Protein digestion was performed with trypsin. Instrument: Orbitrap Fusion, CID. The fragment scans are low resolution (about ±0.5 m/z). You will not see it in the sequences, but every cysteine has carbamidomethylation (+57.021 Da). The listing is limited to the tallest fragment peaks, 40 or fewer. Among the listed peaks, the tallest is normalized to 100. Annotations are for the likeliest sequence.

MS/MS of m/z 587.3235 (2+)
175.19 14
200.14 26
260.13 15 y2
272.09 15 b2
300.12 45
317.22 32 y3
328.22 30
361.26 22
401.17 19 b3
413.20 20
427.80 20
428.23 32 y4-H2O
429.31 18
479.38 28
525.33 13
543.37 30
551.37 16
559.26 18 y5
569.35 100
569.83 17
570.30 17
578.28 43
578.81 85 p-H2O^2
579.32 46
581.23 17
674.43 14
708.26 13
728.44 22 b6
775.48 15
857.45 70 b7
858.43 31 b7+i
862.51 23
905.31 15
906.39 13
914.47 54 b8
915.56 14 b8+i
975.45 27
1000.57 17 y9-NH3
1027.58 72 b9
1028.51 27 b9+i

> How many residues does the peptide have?
The peptide has 10 residues.

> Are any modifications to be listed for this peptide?
No.

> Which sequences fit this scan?
RDEITLEGIK (high)

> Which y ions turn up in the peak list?
y2, y3 and y5.

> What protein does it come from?
RNA helicase (AB1Y20_001007, A0AB34K721), residues 224 to 233.

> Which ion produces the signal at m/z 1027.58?
The ion b9 gives the peak at m/z 1027.58; it corresponds to the first 9 residues (RDEITLEGI), charge 1+.

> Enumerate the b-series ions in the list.
b2, b3, b6, b7, b8 and b9.